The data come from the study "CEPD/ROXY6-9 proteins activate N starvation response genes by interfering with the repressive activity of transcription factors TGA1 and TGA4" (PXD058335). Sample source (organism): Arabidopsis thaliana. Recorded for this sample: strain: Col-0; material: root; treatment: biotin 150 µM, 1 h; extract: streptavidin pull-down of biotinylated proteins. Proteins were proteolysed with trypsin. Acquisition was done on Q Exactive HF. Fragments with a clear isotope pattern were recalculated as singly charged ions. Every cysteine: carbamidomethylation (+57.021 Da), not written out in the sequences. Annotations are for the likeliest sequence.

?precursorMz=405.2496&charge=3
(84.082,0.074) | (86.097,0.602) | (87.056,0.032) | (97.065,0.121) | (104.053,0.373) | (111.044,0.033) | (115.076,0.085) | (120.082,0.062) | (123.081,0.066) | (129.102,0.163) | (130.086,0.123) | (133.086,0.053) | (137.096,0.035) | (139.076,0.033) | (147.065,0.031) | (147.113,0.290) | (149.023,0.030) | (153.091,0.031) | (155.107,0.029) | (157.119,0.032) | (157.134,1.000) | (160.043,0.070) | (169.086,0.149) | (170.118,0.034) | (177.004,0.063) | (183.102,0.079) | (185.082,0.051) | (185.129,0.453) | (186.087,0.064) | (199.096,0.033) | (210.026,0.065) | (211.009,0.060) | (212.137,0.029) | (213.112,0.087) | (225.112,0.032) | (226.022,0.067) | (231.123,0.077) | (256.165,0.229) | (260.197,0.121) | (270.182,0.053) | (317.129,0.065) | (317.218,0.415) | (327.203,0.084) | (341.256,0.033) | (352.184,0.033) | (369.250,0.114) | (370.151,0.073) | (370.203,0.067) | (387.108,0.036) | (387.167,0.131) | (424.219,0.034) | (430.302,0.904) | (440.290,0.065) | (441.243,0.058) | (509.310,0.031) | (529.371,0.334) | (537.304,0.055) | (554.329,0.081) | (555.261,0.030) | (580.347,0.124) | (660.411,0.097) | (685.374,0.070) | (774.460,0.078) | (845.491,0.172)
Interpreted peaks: 147.113 (y1 +K), 260.197 (y2 +L), 317.218 (y3 +G), 430.302 (y4 +L), 529.371 (y5 +V), 660.411 (y6 +M), 774.460 (y7 +N), 845.491 (y8 +A), 185.129 (b2 +AL), 256.165 (b3 +A), 369.250 (b4 +I), 440.290 (b5 +A), 554.329 (b6 +N), 685.374 (b7 +M), 129.102 (y1-H2O), 130.086 (y1-NH3), 537.304 (b6-NH3), 157.134 (a2), 341.256 (a4), 186.087 (int AN), 270.182 (int VLG), 317.129 (int ANM), 84.082 (K-NH3 immonium), 86.097 (L/I immonium), 87.056 (N immonium), 104.053 (M immonium)
Peptide: ALAIANMVLGLK 99%
PTMs: none | Formula: C55H100N14O14S | Error: +0.5 ppm | Bond coverage: 10 of 11